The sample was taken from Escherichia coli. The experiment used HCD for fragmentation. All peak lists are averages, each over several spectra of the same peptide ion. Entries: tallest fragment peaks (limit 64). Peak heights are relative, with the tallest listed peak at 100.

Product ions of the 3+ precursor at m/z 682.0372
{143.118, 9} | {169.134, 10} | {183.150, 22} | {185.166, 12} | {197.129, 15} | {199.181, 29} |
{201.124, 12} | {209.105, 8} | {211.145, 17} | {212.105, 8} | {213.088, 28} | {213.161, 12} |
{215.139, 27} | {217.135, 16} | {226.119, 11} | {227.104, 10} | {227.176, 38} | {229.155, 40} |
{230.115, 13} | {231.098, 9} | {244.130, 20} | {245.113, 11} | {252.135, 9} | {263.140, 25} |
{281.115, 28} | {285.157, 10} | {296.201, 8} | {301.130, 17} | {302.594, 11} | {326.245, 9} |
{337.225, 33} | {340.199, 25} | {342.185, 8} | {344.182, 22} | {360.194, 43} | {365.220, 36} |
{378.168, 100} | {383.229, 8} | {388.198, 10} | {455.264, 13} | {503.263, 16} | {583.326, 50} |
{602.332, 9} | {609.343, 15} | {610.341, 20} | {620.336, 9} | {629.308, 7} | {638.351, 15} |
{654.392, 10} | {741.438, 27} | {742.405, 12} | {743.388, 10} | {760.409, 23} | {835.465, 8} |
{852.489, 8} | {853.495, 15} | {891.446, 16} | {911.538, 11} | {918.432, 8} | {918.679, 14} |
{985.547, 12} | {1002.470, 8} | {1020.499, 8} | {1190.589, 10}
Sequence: LLVMGGGIIGLEMGTVYHAL
Certainty: 0.99
Other candidates: none
Molecular formula: C93H154N22O25S2 | Theoretical neutral mass: 2043.0897 Da | Share of listed intensity explained: 24% | Protein: Dihydrolipoyl dehydrogenase (lpdA, P0A9P0) | Protein positions: 178-197 | Taxon: Escherichia coli | Order not shown by the fragments: M4-I8, G14-T15, H18-L20
Peaks accounted for:
340.199  y3
503.263  y4
252.135  y4^2+
602.332  y5
760.409  y7
891.446  y8
1020.499  y9
1190.589  y11
227.176  b2
326.245  b3
741.438  b8
911.538  b10
1002.470  y9-H2O
610.341  b7-H2O
199.181  a2
285.157  int GGGI